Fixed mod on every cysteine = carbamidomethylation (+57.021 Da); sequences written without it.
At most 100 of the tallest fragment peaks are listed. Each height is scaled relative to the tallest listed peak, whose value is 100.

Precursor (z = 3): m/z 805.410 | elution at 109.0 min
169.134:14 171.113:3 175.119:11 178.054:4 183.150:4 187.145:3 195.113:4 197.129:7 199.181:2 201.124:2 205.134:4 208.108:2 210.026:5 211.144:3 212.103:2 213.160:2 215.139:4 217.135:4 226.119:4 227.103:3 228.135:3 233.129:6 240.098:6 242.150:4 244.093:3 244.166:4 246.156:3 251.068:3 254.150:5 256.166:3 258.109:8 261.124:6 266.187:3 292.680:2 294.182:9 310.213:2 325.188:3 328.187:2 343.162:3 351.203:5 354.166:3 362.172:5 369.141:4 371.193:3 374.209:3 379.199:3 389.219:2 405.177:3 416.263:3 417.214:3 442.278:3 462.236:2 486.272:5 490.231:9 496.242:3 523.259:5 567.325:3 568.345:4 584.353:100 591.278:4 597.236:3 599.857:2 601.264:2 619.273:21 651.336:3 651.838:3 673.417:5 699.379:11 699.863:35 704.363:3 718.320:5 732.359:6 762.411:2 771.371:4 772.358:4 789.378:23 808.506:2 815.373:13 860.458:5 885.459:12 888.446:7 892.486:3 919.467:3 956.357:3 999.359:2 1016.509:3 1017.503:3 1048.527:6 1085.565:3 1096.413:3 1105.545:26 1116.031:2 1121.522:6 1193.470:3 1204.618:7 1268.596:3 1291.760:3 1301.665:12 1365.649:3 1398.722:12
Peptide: AFE(me)QELGVQPPVGYWDPAGLAR
Est. probability: 0.45
Could also be: something else - 0.55
Annotation:
y6	584.35
y13^2	699.86
y10	1105.55
b7	789.38
b5	619.27
int(PV-CO)	169.13
y8	885.46
y12	1301.67
y13	1398.72
y7	699.38
y1	175.12
int(PPV)	294.18
b4	490.23
int(QE)	258.11
b8	888.45
y11	1204.62
int(PV)	197.13
b6	732.36
y9	1048.53
int(QE-H2O)	240.10
int(PPVG)	351.20
b3	362.17
int(PVGYWD)	718.32
int(PVG)	254.15
a8	860.46
int(AGL)	242.15
int(PP)	195.11
int(QP)	226.12
b7-H2O	771.37
b7-NH3	772.36
a5	591.28
y2	246.16
int(PVGY)	417.21
y12^2+i	651.84
int(QEL)	371.19
y4	416.26
y12^2	651.34
y6-NH3	567.33
int(LG)	171.11
int(VQP)	325.19
int(VQ)	228.14
b9	1016.51
a6	704.36
a4	462.24
b5-H2O	601.26
y6^2	292.68

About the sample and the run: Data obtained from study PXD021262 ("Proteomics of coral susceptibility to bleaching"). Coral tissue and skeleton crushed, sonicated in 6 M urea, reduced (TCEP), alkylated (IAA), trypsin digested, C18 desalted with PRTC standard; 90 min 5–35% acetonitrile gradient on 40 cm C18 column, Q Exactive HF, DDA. The digesting enzyme was trypsin. Which fragmentation method? HCD.